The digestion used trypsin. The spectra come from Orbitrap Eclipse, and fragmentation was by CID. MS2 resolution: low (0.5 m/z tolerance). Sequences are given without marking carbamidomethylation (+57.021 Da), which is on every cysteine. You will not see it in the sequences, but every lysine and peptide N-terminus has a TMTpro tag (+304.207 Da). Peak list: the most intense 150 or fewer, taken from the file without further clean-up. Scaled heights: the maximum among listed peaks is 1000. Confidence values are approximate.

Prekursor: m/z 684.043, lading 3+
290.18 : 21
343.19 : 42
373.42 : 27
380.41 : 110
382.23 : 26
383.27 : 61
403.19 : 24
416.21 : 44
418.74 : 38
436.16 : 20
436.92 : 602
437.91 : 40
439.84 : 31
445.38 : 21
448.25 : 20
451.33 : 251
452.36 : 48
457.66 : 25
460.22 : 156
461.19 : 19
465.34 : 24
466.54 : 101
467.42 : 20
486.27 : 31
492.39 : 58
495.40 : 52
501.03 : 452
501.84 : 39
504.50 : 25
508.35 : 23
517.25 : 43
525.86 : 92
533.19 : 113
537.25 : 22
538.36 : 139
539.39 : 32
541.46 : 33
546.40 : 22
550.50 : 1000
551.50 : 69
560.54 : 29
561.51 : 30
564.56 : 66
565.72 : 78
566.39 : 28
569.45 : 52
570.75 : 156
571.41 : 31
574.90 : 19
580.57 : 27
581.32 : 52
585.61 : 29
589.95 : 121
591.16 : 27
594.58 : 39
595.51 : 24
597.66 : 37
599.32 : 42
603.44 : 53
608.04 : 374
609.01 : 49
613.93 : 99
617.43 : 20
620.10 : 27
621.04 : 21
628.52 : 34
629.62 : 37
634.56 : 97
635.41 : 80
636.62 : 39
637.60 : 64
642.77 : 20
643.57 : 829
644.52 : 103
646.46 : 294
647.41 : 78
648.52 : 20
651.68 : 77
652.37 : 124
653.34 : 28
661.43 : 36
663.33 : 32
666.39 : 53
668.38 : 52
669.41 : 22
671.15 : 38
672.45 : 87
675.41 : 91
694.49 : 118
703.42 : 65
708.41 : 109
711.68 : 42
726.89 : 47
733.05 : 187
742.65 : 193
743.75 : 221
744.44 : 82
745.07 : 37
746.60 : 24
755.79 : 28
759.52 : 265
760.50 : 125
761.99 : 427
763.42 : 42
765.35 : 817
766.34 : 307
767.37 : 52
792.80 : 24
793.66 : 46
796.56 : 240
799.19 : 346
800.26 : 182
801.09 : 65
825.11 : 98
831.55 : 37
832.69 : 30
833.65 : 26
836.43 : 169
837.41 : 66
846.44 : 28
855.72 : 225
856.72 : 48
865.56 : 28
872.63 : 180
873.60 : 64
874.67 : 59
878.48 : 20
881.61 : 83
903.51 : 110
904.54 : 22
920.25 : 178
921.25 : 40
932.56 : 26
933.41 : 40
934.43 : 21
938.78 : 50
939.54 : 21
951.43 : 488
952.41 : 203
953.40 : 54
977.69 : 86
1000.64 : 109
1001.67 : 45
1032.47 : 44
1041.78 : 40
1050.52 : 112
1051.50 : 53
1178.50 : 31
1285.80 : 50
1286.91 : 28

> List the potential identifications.
VIELLQVDAPSDYQR (prob. 99%)

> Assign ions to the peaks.
581.32 -> y4, 668.38 -> y5, 765.35 -> y6, 836.43 -> y7, 951.43 -> y8, 1050.52 -> y9, 525.86 -> y9^2, 1178.50 -> y10, 589.95 -> y10^2, 759.52 -> b4, 380.41 -> b4^2, 872.63 -> b5, 436.92 -> b5^2, 1000.64 -> b6, 501.03 -> b6^2, 550.50 -> b7^2, 608.04 -> b8^2, 1285.80 -> b9, 643.57 -> b9^2, 448.25 -> y3-H2O, 634.56 -> b9-H2O^2, 646.46 -> b3 or y11^2, 669.41 -> y5+i, 760.50 -> b4+i, 766.34 -> y6+i, 837.41 -> y7+i, 873.60 -> b5+i, 952.41 -> y8+i, 1001.67 -> b6+i, 1051.50 -> y9+i, 1286.91 -> b9+i

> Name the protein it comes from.
Aryl-hydrocarbon-interacting protein-like 1 (AIPL1, Q9NZN9), residues 150 to 164.